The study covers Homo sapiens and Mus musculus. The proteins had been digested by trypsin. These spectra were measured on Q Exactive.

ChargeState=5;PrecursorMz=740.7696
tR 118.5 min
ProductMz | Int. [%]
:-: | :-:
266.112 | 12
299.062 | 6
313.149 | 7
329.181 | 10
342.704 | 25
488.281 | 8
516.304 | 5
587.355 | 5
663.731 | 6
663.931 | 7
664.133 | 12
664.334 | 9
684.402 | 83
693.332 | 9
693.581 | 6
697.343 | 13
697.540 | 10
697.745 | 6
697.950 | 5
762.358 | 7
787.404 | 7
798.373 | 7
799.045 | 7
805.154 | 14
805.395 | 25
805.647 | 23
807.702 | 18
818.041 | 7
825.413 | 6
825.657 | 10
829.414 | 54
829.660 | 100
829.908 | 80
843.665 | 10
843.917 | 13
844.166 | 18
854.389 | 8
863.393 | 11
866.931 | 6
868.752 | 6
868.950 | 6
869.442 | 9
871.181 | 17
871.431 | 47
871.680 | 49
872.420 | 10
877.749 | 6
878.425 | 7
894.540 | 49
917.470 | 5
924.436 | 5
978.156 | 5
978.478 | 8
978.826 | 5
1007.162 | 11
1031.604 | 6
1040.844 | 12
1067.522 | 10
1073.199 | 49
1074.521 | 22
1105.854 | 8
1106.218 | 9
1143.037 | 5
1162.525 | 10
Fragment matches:
488.281: y4
587.355: y5 +V
684.402: y6 +P
342.704: y6++
894.540: y8 +PL
1031.604: y9 +H
516.304: y9++
787.404: y14++
868.950: y15++ +Y
978.156: y24+++
1007.162: y25+++ +S
1040.844: y26+++ +T
1073.199: y27+++ +P
329.181: b3 +TVQ
664.334: b7-NH3
Likeliest peptide: TVQGPPTSDDIFEREYKYGAHNYHPLPVALER
Confidence in the match: 0.90
PTMs: none
Elemental formula: C167H247N45O51
Precursor error: -0.0 ppm
Share of listed intensity explained: 28%
Backbone bonds with an ion: 12 of 31
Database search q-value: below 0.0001
Source protein: Ornithine aminotransferase, mitochondrial (OAT, P04181)
Neutral mass: 3698.812 Da
Residues the ladder does not order: T1-Q3, G4-P5, D9-K17, G19-Y23, P25-L26, A29-R32